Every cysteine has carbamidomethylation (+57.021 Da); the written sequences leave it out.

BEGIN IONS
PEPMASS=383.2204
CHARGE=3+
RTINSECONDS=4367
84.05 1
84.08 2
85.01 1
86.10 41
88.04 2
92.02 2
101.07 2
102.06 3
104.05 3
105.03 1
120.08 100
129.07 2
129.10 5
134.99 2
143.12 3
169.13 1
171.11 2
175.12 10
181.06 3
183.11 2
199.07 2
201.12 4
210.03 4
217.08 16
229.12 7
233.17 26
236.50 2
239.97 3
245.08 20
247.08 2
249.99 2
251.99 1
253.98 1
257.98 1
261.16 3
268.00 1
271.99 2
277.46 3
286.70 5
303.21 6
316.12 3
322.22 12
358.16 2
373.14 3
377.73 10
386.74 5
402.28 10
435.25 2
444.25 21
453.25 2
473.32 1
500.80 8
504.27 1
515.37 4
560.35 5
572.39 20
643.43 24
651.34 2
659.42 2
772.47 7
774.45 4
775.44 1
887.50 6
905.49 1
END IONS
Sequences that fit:
* FLDEAGLVKR (confidence 0.50)
* FLDEAGIVKR (confidence 0.50)
Precursor neutral mass: 1146.639 Da
Fragment matches for the first candidate:
84.05,Imm-E-H2O
84.08,Imm-K-NH3
86.10,Imm-L/I
88.04,Imm-D
101.07,internal AG-CO
102.06,Imm-E
120.08,Imm-F
129.07,internal AG
143.12,internal GL-CO
171.11,internal GL
175.12,y1
201.12,internal LD-CO
217.08,internal DE-CO
229.12,internal LD
233.17,a2
245.08,internal DE
261.16,b2
286.70,y5²⁺
303.21,y2
316.12,internal DEA
322.22,y6²⁺
358.16,internal LDE
373.14,internal DEAG
377.73,y7-H2O²⁺
386.74,y7²⁺
402.28,y3
435.25,y8-H2O²⁺
444.25,y8²⁺
500.80,y9²⁺
515.37,y4
572.39,y5
643.43,y6
772.47,y7
887.50,y8

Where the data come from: The protease here was trypsin. These spectra were measured on Q Exactive.